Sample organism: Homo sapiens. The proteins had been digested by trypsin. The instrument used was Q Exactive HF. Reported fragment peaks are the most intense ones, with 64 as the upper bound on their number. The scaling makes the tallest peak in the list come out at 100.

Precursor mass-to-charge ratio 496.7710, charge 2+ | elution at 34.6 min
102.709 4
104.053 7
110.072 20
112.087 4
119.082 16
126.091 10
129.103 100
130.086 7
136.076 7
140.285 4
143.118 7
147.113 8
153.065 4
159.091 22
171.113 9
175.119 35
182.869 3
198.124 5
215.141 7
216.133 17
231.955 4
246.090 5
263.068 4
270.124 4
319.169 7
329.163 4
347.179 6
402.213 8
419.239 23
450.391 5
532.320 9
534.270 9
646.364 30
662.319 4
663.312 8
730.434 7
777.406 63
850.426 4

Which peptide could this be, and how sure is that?
SKMNIPFR
Certainty: 99%

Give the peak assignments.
{"104.05": "M immonium", "112.09": "R-NH3 immonium", "175.12": "y1", "198.12": "b2-H2O", "216.13": "b2", "246.09": "int. MN", "329.16": "b3-H2O", "402.21": "y3-NH3", "419.24": "y3", "532.32": "y4", "646.36": "y5", "777.41": "y6"}

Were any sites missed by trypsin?
1 in total, after K2.

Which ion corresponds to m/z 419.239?
m/z 419.239 is assigned as y3, that is, the last 3 residues (PFR), charge 1+.

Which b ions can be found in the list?
b2.

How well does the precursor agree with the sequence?
Calculation gives m/z 496.7709, hence an error of +0.1 ppm.